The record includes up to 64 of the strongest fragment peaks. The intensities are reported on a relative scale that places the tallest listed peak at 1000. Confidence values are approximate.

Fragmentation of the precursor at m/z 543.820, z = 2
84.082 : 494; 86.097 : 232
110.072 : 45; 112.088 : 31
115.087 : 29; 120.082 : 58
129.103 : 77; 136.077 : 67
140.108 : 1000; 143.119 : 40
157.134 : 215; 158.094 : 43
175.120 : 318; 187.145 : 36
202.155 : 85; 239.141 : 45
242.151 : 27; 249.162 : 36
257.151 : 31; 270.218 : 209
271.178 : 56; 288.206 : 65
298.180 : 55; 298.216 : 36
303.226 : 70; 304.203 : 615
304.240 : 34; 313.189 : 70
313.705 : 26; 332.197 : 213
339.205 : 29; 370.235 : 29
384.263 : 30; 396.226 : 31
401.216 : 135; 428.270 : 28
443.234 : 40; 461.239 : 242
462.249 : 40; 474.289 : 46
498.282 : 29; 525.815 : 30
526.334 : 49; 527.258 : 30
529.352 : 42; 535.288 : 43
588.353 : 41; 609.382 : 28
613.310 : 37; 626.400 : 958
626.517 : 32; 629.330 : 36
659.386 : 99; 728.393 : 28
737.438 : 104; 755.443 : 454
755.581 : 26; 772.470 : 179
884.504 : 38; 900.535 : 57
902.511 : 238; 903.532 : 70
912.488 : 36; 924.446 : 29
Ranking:
1) K(prop)FEPGK(prop)LR [fairly high]
Formula: C51H83N13O13
Monoisotopic mass: 1085.6233 Da
Backbone bonds with an ion: 6 of 7
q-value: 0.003
Protein: Calponin-1 (CNN1, P51911)
Protein positions: 151-158
Order not shown by the fragments: G5-K6
Peaks accounted for:
mz,ion
86.097,imm. L/I
112.088,imm. R-NH3
120.082,imm. F
157.134,a1
158.094,y1-NH3
175.120,y1
242.151,internal GK(prop)
270.218,internal K(prop)L-CO
271.178,y2-NH3
288.206,y2
298.216,internal K(prop)L
304.203,a2
313.705,y5++
332.197,b2
339.205,internal PGK(prop)
443.234,b3-H2O
461.239,b3
529.352,y4
609.382,y5-NH3
626.400,y5
737.438,y6-H2O
755.443,y6
884.504,y7-H2O
902.511,y7

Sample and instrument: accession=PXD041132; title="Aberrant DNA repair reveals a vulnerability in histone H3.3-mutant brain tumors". The sample was taken from Homo sapiens. Experimental condition: strain: U2OS; material: cells (histone gel bands from total extract). Protein cleavage by trypsin. The peptide ions were fragmented by HCD; the mass spectrometer was Q Exactive HF.